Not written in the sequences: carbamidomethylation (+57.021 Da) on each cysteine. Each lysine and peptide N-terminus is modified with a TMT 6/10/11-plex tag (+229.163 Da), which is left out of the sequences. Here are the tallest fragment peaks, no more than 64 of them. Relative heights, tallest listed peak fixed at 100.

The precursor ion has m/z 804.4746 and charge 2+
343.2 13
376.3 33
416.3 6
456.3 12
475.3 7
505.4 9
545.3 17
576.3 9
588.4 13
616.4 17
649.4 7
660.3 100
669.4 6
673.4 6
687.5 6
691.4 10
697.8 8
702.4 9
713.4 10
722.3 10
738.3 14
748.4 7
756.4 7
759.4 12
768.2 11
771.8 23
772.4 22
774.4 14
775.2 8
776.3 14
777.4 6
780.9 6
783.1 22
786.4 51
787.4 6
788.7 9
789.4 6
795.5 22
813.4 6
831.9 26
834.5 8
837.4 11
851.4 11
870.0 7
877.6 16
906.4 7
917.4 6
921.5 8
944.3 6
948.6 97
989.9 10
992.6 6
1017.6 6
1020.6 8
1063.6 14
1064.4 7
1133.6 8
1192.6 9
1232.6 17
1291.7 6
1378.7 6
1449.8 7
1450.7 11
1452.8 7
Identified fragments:
376.3  y1
475.3  y2
588.4  y3
702.4  y4
948.6  y6
1063.6  y7
1192.6  y8
1291.7  y9
416.3  b2
545.3  b3
660.3  b4
906.4  b6
1020.6  b7
1133.6  b8
1232.6  b9
795.5  precursor-H2O++
1064.4  y7 iso1
Candidate: SVEN(+0.98)FVNLVK
Estimated confidence: firm
Modified residues: deamidation on N4 | Calculated mass: 1606.9336 Da | Cleavages seen: 8 of 9 | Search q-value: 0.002 | Protein: Dedicator of cytokinesis protein 2 (DOCK2, Q92608) | Species: Homo sapiens | Neutral mass: 1606.935 Da

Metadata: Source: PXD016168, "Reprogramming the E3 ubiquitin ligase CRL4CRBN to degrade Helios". Material from Homo sapiens was analysed. Recorded for this sample: run type: fraction series; strain: Jurkat; material: cells; health: T-cell acute lymphoblastic leukemia cell line; time: 4 hours; tmt channels: vehicle (DMSO) x3, ALV1 1 µM, ALV2 1 µM; fraction: 5. Digestion: trypsin. Peptides were fragmented with CID and the spectra were recorded on Orbitrap Fusion Lumos. Low-resolution MS/MS; allow 0.5 m/z on fragment masses.